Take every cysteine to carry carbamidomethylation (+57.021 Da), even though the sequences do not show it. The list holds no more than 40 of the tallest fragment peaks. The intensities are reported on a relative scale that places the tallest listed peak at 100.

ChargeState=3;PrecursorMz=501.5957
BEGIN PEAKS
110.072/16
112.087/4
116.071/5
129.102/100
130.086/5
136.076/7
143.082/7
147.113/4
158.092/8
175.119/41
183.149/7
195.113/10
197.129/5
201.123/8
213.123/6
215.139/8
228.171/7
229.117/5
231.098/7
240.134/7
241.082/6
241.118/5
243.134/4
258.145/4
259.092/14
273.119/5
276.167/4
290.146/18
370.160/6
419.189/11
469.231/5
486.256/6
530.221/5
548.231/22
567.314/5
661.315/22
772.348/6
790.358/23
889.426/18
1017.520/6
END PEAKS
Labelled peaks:
112.09 → immonium R-NH3
158.09 → y1-NH3
175.12 → y1
201.12 → EV-CO internal
215.14 → EI-CO internal
228.17 → VK internal
229.12 → EV internal
231.10 → EE-CO internal
240.13 → b2-H2O
241.08 → EE-H2O internal
241.12 → b2-NH3
243.13 → EI internal
258.15 → b2
259.09 → EE internal
273.12 → y2-NH3
290.15 → y2
370.16 → b3-NH3
419.19 → y3
469.23 → b4-NH3
486.26 → b4
530.22 → y4-H2O
548.23 → y4
661.32 → y5
772.35 → y6-H2O
790.36 → y6
889.43 → y7
1017.52 → y8
Proposed sequence: KEEVKVEIEEDR (confident, 99%)
Mods: none; Molecular formula: C63H107N17O25; Mass error: +1.9 ppm; Explained intensity: 61%; Cleavages seen: 9 of 11; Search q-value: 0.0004; Stretches of unproven order: K1-E2, E3-V4

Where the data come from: The proteins underwent trypsin digestion. Fragmentation mode: HCD.